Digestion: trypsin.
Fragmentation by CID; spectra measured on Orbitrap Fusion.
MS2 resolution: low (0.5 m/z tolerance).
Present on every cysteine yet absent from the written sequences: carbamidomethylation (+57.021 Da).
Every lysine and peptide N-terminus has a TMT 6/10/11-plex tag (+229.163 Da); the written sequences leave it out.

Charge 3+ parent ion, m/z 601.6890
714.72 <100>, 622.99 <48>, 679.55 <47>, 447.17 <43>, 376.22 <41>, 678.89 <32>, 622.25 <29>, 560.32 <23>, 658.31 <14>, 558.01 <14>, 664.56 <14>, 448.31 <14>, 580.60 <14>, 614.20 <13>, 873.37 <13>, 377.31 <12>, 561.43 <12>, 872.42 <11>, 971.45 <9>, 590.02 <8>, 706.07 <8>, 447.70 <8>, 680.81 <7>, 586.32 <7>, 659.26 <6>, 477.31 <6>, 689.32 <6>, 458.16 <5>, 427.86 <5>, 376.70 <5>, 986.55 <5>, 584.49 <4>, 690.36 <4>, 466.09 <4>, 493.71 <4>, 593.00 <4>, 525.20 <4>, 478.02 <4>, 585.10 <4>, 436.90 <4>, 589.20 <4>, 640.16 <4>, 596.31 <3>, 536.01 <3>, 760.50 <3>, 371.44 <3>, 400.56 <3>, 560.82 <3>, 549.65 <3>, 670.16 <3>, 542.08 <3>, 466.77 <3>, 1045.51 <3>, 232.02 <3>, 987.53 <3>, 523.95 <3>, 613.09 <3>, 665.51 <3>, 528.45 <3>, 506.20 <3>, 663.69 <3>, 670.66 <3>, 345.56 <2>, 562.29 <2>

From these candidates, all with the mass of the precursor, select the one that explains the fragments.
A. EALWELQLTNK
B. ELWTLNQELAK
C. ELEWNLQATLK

ELWTLNQELAK, choice B.

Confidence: 99%
Matched peaks: [(376.22, "y1"), (447.17, "y2"), (560.32, "y3"), (689.32, "y4"), (658.31, "b3"), (872.42, "b5"), (986.55, "b6"), (493.71, "b6^2+"), (558.01, "b7^2+"), (622.25, "b8^2+"), (678.89, "b9^2+"), (714.72, "b10^2+"), (659.26, "b3 M+1"), (987.53, "b6 M+1")]